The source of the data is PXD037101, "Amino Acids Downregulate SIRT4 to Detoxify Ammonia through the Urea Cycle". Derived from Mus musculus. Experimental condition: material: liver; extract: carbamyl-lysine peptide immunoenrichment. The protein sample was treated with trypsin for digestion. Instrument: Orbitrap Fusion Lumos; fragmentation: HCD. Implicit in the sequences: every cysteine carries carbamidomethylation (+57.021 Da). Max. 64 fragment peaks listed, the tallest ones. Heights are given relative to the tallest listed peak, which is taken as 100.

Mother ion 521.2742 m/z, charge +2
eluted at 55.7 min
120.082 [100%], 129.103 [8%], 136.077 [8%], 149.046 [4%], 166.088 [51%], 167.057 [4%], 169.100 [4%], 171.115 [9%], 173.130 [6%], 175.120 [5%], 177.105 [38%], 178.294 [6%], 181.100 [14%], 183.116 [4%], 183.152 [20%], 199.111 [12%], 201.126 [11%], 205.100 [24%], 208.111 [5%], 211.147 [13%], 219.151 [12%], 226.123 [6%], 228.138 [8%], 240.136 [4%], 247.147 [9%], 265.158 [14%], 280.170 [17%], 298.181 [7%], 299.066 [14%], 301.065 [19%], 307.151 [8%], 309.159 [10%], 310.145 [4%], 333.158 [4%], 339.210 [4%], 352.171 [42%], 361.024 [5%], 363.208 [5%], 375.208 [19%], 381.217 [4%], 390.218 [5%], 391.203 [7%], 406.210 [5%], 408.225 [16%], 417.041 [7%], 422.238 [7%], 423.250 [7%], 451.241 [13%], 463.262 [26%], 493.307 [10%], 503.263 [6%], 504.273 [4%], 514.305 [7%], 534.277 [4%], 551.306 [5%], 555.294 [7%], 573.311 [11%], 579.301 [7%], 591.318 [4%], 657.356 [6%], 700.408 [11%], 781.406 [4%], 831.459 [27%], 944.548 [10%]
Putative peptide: GFFVQPTVF
ID confidence: 0.99
Elemental formula: C53H72N10O12; Calculated mass: 1040.5331 Da; Error: +0.7 ppm; Neutral mass: 1040.534 Da; Cleavage: one end was not made by the enzyme
Ions assigned:
m/z 166.09: y1
m/z 265.16: y2
m/z 463.26: y4
m/z 591.32: y5
m/z 205.10: b2
m/z 352.17: b3
m/z 451.24: b4
m/z 579.30: b5
m/z 247.15: y2-H2O
m/z 573.31: y5-H2O
m/z 177.11: a2
m/z 551.31: a5
m/z 171.12: int. PT-CO
m/z 173.13: int. TV-CO
m/z 181.10: int. PT-H2O
m/z 183.12: int. TV-H2O
m/z 199.11: int. PT
m/z 201.13: int. TV
m/z 226.12: int. QP
m/z 228.14: int. VQ
m/z 280.17: int. PTV-H2O
m/z 298.18: int. PTV
m/z 375.21: int. FVQ
m/z 120.08: imm F